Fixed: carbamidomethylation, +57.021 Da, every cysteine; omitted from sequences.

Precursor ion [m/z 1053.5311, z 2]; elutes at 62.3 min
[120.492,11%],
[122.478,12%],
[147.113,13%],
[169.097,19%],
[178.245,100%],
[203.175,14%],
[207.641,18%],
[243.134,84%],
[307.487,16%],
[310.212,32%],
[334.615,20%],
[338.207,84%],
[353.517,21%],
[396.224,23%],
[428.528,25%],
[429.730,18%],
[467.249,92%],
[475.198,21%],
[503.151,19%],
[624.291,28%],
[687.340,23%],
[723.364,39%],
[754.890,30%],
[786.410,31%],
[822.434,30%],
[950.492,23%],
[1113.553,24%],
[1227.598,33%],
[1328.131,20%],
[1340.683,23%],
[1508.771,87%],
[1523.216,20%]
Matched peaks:
* 147.113 = y1 +K
* 723.364 = y6
* 822.434 = y7 +V
* 950.492 = y8 +Q
* 1113.553 = y9 +Y
* 1227.598 = y10 +N
* 1340.683 = y11 +L
* 1508.771 = y13 +PA
* 754.890 = y13^2
* 338.207 = b3 +[Gln->pyro-Glu]-QLI
* 467.249 = b4 +E
* 310.212 = a3
* 169.097 = PA internal
* 243.134 = IE internal
* 396.224 = PALN internal
* 687.340 = PALNYQ internal
Peptide candidates:
- [Gln->pyro-Glu]-QLIEMPALNYQVVNEYAK: secure, 99%
PTMs: cyclisation to pyroglutamate on the N-terminus
Molecular formula: C96H148N22O29S
Mass error: -1.3 ppm
Intensity explained: 63%

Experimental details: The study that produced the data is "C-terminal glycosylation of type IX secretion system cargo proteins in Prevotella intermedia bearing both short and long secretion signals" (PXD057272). The sample was taken from Prevotella intermedia ATCC 25611 = DSM 20706. Sample conditions: strain: ATCC 25611; medium: brain-heart infusion and tryptic soy broth with hemin, vitamin K and cysteine; time: 24 h growth. Cleavage enzyme: trypsin. Acquired on Orbitrap Fusion Lumos with HCD.